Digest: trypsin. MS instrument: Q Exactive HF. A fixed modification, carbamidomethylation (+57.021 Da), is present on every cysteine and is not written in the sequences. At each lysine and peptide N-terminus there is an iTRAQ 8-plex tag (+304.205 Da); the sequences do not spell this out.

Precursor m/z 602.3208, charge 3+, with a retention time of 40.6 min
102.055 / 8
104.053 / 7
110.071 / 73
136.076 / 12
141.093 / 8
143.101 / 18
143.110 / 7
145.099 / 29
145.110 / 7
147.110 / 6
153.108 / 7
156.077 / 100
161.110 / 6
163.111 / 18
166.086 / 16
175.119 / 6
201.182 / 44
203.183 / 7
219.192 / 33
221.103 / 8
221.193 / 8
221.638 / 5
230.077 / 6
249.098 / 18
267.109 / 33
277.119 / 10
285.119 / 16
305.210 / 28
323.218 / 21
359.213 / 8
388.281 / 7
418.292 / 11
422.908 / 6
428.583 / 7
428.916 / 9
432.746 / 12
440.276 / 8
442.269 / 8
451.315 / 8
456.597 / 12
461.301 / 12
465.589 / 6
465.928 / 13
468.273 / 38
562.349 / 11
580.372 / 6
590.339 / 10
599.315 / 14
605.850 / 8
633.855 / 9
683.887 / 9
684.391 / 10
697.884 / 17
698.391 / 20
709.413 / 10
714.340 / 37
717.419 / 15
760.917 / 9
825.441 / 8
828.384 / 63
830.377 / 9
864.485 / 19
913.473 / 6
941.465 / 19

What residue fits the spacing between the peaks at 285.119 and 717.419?
The observed gap, 432.300, agrees with the residue mass of lysine (K) with an iTRAQ 8-plex tag, 432.300.

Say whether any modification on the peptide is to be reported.
No, none to report.

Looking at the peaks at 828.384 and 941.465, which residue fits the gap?
The spacing comes out at 113.081. That corresponds to leucine or isoleucine (L/I), residue mass 113.084.

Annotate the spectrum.
102.055: imm(E)
104.053: imm(M)
110.071: imm(H)
136.076: imm(Y)
156.077: y(1)
230.077: DN internal
267.109: y(2)-18
285.119: y(2)
305.210: tag ion
359.213: y(3)(2+)
432.746: y(4)(2+)
440.276: a(1)
468.273: b(1)
562.349: KE internal
580.372: FK internal
599.315: b(2)
709.413: FKE internal
714.340: b(3)
717.419: y(3)
760.917: b(7)(2+)
825.441: b(8)(2+)
828.384: b(4)
864.485: y(4)
913.473: a(5)
941.465: b(5)

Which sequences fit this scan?
YMDNIFKEH, near certain

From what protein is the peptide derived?
Hemocyanin subunit L2 (C7M84_018733, A0A423SGU8), residues 50 to 58 (shared; other genes: 28).

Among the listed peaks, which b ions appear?
b1, b2, b3, b4, b5, b7 and b8.